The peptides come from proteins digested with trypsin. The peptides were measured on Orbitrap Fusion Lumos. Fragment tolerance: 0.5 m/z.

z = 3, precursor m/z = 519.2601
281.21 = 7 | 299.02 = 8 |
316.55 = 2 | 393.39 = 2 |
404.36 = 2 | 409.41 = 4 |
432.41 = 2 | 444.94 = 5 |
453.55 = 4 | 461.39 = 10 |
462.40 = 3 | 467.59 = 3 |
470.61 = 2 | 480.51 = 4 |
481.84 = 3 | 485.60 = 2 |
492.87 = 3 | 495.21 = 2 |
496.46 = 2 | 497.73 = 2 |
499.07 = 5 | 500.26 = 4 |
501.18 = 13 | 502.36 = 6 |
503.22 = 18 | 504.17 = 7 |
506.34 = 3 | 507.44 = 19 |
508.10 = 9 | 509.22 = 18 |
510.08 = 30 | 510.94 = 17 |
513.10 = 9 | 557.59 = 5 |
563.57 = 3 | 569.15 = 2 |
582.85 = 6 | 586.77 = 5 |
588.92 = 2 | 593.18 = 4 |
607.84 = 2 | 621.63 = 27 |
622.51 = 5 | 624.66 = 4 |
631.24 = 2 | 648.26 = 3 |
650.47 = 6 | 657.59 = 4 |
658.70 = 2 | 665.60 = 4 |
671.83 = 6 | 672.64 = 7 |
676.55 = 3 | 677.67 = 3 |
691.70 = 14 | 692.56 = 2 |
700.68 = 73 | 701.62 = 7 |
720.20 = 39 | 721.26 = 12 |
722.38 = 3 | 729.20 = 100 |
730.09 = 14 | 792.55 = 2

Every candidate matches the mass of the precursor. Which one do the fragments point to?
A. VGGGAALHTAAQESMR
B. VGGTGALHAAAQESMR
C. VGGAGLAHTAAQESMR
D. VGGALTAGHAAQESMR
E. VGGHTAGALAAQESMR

Chosen: B (VGGTGALHAAAQESMR).

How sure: 99%
Annotated peaks: 501.18 y(9)^2+ | 509.22 b(12)-NH3^2+ or b(12)-H2O^2+ | 621.63 y(12)^2+ | 700.68 y(14)^2+ | 720.20 y(15)-H2O^2+ or y(15)-NH3^2+ | 729.20 y(15)^2+